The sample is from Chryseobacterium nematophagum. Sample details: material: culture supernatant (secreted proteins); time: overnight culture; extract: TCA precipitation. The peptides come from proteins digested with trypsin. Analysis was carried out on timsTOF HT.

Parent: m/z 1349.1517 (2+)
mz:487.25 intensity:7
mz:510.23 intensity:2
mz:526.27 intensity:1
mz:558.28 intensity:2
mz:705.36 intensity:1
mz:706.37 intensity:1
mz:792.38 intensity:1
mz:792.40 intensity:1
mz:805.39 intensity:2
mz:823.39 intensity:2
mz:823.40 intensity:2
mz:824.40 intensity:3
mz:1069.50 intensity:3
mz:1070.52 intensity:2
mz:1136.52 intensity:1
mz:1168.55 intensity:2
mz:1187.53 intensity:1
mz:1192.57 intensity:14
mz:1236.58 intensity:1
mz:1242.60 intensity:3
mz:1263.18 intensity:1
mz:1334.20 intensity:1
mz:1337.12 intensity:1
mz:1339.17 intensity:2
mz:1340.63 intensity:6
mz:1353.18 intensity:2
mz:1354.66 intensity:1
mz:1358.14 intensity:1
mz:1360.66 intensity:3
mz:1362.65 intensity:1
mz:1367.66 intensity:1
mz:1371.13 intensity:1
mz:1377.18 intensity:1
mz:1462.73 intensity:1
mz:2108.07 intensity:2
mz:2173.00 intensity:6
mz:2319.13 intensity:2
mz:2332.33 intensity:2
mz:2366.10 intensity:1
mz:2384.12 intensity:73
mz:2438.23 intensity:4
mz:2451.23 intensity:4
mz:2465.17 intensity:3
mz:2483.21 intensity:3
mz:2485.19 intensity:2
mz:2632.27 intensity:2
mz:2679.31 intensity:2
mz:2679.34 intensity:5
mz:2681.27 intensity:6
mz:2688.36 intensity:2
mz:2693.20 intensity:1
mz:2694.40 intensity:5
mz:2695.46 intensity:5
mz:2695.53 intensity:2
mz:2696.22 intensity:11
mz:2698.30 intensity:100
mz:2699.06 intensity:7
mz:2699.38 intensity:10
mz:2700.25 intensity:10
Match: DVVPNPSNPSEVFFVNYSFAPNEK [99%]
Mods: none
Chemical formula: C124H177N29O39
Explained intensity: 38%
Protein's organism: Chryseobacterium nematophagum
Neutral mass: 2696.289 Da
Order not shown by the fragments: D1-V2, P4-N5, P6-N8, P9-E11, N16-Y17, P21-K24
Annotation: 487.25 -> y4, 558.28 -> y5, 705.36 -> y6, 792.38 -> y7, 1069.50 -> y9, 1168.55 -> y10, 1462.73 -> y12, 2173.00 -> y19, 2384.12 -> y21, 1192.57 -> y21++, 2483.21 -> y22, 823.39 -> b8, 1136.52 -> b11, 2366.10 -> y21-H2O, 2465.17 -> y22-H2O, 805.39 -> b8-H2O, 1340.63 -> parent-NH3++, 510.23 -> int(PNPSN)